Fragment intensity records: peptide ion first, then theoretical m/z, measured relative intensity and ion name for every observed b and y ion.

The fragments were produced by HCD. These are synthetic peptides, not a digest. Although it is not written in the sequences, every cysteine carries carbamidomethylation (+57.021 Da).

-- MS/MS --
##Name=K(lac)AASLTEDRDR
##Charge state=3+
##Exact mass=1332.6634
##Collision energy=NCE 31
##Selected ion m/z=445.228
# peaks
175.119 (229) <y1>
223.627 (89) <y3++>
272.160 (130) <b2>
281.141 (100) <y4++>
290.146 (13) <y2>
322.684 (1) <b6++>
343.198 (64) <b3>
345.662 (8) <y5++>
396.186 (39) <y6++>
430.230 (22) <b4>
452.728 (57) <y7++>
496.244 (200) <y8++>
531.762 (1000) <y9++>
567.281 (815) <y10++>
580.283 (3) <b10++>
690.317 (4) <y5>
773.404 (1) <b7>
904.448 (2) <y7>
991.480 (5) <y8>

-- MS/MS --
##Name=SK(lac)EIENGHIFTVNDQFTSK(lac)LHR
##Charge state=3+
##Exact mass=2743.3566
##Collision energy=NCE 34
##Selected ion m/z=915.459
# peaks
175.119 (1000) <y1>
288.155 (708) <b2>
312.178 (185) <y2>
417.198 (646) <b3>
425.262 (194) <y3>
659.331 (265) <y10++>
712.410 (292) <y5>
813.458 (414) <y6>
960.526 (546) <y7>
1088.585 (250) <y8>
1203.612 (132) <y9>
1317.655 (460) <y10>
1664.839 (162) <y13>

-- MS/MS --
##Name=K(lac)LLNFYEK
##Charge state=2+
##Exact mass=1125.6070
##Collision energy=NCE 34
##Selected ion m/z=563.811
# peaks
147.113 (1000) <y1>
314.207 (477) <b2>
427.292 (259) <b3>
586.287 (116) <y4>
688.403 (332) <b5>

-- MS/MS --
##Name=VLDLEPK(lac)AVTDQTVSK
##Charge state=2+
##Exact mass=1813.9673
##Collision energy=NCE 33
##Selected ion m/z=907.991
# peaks
147.113 (415) <y1>
213.160 (181) <b2>
234.145 (154) <y2>
328.187 (549) <b3>
441.271 (58) <b4>
562.320 (135) <y5>
623.338 (390) <y11++>
677.346 (76) <y6>
778.394 (157) <y7>
877.463 (286) <y8>
948.500 (311) <y9>
1245.668 (1000) <y11>
1374.711 (100) <y12>

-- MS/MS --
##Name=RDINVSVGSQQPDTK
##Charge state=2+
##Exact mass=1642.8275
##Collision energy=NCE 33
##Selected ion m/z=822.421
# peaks
147.113 (133) <y1>
248.160 (837) <y2>
272.135 (97) <b2>
363.187 (77) <y3>
421.230 (34) <b8++>
460.240 (959) <y4>
499.262 (54) <b4>
588.299 (48) <y5>
592.805 (43) <b11++>
598.331 (138) <b5>
685.363 (164) <b6>
784.431 (249) <b7>
803.389 (36) <y7>
841.453 (115) <b8>
860.411 (127) <y8>
928.485 (141) <b9>
959.479 (38) <y9>
1046.511 (91) <y10>
1056.543 (363) <b10>
1184.602 (1000) <b11>
1396.682 (525) <b13>
1497.729 (45) <b14>